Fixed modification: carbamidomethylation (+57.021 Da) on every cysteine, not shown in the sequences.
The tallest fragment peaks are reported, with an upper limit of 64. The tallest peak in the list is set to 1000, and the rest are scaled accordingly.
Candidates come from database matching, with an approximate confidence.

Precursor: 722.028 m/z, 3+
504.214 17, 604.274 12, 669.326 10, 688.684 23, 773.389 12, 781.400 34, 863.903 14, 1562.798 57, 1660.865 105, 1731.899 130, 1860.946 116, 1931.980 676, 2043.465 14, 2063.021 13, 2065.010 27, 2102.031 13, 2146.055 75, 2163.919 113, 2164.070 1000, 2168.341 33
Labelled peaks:
m/z 669.326: y5
m/z 781.400: y12++
m/z 1660.865: y13 +V
m/z 1731.899: y14 +A
m/z 1860.946: y15 +E
m/z 1931.980: y16 +A
m/z 2063.021: y17 +M
m/z 504.214: b5
m/z 2164.070: prec
What it could be:
1. TMAEAVQNHVK(hib)SLNWGHR, 0.35
2. something else, 0.65
Observed mass: 2163.062 Da

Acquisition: Organism(s): Mus musculus. Conditions of this sample: material: kidney. Enzyme: trypsin. Source instrument: timsTOF Pro. Fragment peaks have been charge-reduced to 1+ wherever their charge could be determined.